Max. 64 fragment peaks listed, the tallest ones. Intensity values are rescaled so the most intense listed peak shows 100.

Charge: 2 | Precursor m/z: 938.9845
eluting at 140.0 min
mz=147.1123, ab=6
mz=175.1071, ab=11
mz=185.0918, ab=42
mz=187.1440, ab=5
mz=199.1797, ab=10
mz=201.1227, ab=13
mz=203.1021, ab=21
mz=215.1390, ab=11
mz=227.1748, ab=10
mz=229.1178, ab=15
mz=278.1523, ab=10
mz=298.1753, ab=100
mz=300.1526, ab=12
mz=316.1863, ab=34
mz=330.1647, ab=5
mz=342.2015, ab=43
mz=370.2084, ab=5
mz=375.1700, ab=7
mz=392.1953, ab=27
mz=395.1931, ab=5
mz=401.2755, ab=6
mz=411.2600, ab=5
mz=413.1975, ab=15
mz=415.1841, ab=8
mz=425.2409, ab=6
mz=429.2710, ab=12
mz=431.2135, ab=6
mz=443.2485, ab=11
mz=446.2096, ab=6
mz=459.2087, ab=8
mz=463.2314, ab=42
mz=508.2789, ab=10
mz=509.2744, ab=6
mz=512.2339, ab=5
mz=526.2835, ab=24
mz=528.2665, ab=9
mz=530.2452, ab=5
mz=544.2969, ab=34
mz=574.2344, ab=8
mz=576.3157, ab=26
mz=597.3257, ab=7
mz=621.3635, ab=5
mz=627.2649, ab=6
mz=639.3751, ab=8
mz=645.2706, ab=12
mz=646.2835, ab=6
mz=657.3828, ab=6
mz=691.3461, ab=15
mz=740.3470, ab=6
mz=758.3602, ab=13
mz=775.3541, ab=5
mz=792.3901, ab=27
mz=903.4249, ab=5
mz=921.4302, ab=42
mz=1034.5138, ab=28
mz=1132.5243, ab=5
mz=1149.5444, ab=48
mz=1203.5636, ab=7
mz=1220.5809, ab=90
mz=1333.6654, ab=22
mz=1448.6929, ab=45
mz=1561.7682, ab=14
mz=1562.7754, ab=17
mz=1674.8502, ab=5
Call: TTLLDIADIETDIANMK - very strong
Chemical formula: C80H137N19O30S
Monoisotopic mass: 1875.9499 Da
Error: +2.4 ppm
Explained intensity: 87%
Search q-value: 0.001
Interpreted peaks:
mz=147.1123, ab=6, assignment=y1
mz=175.1071, ab=11, assignment=a2
mz=185.0918, ab=42, assignment=b2-H2O
mz=187.1440, ab=5, assignment=internal-TL-CO
mz=199.1797, ab=10, assignment=internal-LL-CO
mz=201.1227, ab=13, assignment=internal-LD-CO
mz=203.1021, ab=21, assignment=b2
mz=215.1390, ab=11, assignment=internal-TL
mz=227.1748, ab=10, assignment=internal-LL
mz=229.1178, ab=15, assignment=internal-LD
mz=278.1523, ab=10, assignment=y2
mz=298.1753, ab=100, assignment=b3-H2O
mz=300.1526, ab=12, assignment=internal-DIA
mz=316.1863, ab=34, assignment=b3
mz=330.1647, ab=5, assignment=internal-TDI
mz=342.2015, ab=43, assignment=internal-LLD
mz=370.2084, ab=5, assignment=?
mz=375.1700, ab=7, assignment=y3-NH3
mz=392.1953, ab=27, assignment=y3
mz=395.1931, ab=5, assignment=?
mz=401.2755, ab=6, assignment=a4
mz=411.2600, ab=5, assignment=b4-H2O
mz=413.1975, ab=15, assignment=?
mz=415.1841, ab=8, assignment=internal-DIAD
mz=425.2409, ab=6, assignment=?
mz=429.2710, ab=12, assignment=b4
mz=431.2135, ab=6, assignment=?
mz=443.2485, ab=11, assignment=internal-TLLD
mz=446.2096, ab=6, assignment=y4-NH3
mz=459.2087, ab=8, assignment=internal-DIET
mz=463.2314, ab=42, assignment=y4
mz=508.2789, ab=10, assignment=?
mz=509.2744, ab=6, assignment=?
mz=512.2339, ab=5, assignment=?
mz=526.2835, ab=24, assignment=b5-H2O
mz=528.2665, ab=9, assignment=?
mz=530.2452, ab=5, assignment=?
mz=544.2969, ab=34, assignment=b5
mz=574.2344, ab=8, assignment=?
mz=576.3157, ab=26, assignment=y5
mz=597.3257, ab=7, assignment=?
mz=621.3635, ab=5, assignment=?
mz=627.2649, ab=6, assignment=?
mz=639.3751, ab=8, assignment=b6-H2O
mz=645.2706, ab=12, assignment=?
mz=646.2835, ab=6, assignment=?
mz=657.3828, ab=6, assignment=b6
mz=691.3461, ab=15, assignment=y6
mz=740.3470, ab=6, assignment=?
mz=758.3602, ab=13, assignment=?
mz=775.3541, ab=5, assignment=?
mz=792.3901, ab=27, assignment=y7
mz=903.4249, ab=5, assignment=y8-H2O
mz=921.4302, ab=42, assignment=y8
mz=1034.5138, ab=28, assignment=y9
mz=1132.5243, ab=5, assignment=y10-NH3
mz=1149.5444, ab=48, assignment=y10
mz=1203.5636, ab=7, assignment=y11-NH3
mz=1220.5809, ab=90, assignment=y11
mz=1333.6654, ab=22, assignment=y12
mz=1448.6929, ab=45, assignment=y13
mz=1561.7682, ab=14, assignment=y14
mz=1562.7754, ab=17, assignment=y14 isotope
mz=1674.8502, ab=5, assignment=y15

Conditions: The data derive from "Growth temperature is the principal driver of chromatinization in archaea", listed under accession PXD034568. Digestion: trypsin. Spectra were acquired by HCD fragmentation; the instrument was Q Exactive.